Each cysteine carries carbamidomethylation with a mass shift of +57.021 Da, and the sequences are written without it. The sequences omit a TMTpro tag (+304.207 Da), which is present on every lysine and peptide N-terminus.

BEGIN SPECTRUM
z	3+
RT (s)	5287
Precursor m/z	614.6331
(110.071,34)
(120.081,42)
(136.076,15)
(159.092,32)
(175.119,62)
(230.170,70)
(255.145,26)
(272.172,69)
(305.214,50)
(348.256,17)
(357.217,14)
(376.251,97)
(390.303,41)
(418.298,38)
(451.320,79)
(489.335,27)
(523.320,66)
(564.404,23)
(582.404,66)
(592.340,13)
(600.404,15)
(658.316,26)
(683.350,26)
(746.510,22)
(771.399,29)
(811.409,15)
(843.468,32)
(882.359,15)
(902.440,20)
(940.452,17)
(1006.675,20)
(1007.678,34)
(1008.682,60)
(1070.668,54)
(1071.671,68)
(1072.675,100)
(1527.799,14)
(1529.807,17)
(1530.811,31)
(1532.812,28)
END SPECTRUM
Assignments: {"y1": 175.119, "y2": 272.172, "y5": 658.316, "y6": 771.399, "y7": 902.440, "b1": 376.251, "b2": 523.320, "b3": 683.350, "b4": 811.409, "b5": 940.452, "y2-NH3": 255.145, "a1": 348.256, "immonium F": 120.081, "tag ion": 305.214}
Best match: AFCQEMLQEEPR
Match probability: 99%
Runners-up: none found
Modifications: only the fixed ones
Monoisotopic mass: 1840.8772 Da
Share of listed intensity explained: 37%
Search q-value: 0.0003
Protein's organism: Homo sapiens
Precursor neutral mass: 1840.877 Da
Order not fixed by the main ion series: Q8-E10

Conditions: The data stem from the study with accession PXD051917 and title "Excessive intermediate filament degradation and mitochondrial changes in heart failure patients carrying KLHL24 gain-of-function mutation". Material from Homo sapiens was analysed. Peptides were produced with trypsin as the protease. Spectra from Orbitrap Exploris 480, fragmentation method HCD.